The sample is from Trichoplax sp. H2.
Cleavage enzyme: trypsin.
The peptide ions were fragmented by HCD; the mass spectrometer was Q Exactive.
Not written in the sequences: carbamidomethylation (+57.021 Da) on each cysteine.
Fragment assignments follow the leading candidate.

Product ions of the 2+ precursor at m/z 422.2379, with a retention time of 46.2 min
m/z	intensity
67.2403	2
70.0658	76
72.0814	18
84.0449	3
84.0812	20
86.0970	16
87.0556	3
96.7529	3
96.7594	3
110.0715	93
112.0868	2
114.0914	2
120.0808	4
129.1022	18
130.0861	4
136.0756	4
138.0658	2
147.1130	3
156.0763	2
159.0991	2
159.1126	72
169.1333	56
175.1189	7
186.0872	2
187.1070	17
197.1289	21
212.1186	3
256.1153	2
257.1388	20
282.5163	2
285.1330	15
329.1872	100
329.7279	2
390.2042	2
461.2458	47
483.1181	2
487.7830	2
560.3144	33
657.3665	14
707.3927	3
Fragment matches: Imm-P (70.0658), Imm-V (72.0814), Imm-N (87.0556), Imm-R-NH3 (112.0868), a_2 (159.1126), VP-CO internal (169.1333), y_1 (175.1189), AN internal (186.0872), b_2 (187.1070), VP internal (197.1289), y_6^2+ (329.1872), y_4 (461.2458), y_5 (560.3144), y_6 (657.3665)
ID: SVPVANTR, probability 0.99
Modifications: none
Elemental formula: C35H62N12O12
Monoisotopic mass: 842.4610 Da
Precursor error: +0.3 ppm
Share of listed intensity explained: 66%
Cleavages seen: 4 of 7
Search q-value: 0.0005
Source protein: Coatomer subunit gamma (TRIADDRAFT_55337, B3RUL7)
Measured neutral mass: 842.461 Da
Order not fixed by the main ion series: S1-V2, A5-T7